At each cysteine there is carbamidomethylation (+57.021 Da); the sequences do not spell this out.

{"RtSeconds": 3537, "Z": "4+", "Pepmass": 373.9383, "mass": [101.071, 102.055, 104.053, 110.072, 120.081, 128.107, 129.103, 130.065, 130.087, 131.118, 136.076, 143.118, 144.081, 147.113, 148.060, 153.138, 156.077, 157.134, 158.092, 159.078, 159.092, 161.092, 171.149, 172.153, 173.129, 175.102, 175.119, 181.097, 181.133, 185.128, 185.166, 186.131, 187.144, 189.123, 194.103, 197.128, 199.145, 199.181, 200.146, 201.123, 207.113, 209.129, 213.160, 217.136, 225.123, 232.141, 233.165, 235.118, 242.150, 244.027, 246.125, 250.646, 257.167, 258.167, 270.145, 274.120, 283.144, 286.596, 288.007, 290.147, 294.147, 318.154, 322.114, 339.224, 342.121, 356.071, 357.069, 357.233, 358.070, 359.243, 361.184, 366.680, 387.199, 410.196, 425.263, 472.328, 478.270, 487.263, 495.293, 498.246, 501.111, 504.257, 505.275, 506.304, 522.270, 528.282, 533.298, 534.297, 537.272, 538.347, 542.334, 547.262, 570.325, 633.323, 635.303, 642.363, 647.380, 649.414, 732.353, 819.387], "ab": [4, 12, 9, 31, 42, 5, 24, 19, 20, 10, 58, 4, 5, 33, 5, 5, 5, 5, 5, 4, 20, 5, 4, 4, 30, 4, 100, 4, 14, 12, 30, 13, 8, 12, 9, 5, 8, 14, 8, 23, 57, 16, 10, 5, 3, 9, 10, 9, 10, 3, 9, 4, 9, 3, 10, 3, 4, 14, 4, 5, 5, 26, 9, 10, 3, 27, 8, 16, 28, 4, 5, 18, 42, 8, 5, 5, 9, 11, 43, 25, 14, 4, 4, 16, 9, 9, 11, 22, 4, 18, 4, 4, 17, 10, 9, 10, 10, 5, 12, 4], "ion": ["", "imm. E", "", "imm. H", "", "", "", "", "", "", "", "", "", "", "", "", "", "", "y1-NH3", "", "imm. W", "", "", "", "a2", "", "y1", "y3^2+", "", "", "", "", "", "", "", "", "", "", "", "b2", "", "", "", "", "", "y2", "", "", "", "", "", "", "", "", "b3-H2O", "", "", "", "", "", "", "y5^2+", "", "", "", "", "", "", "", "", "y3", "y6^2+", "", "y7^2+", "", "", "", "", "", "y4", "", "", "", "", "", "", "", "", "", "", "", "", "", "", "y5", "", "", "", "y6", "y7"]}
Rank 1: VTSLSWSPHHEGR, 99%
PTMs: none
Explained intensity: 26%
Backbone bonds with an ion: 8 of 12
Protein match: Gem nuclear organelle associated protein 5 (GEMIN5, A0A8V0YL91)
Position in protein: 637-649
Order taken from the database: V1-T2, S3-W6

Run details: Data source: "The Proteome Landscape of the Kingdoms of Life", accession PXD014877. Sample details: organism: Gallus gallus; fraction: high-pH fraction 7. Proteins were proteolysed with trypsin. Spectra were recorded on Q Exactive using HCD fragmentation.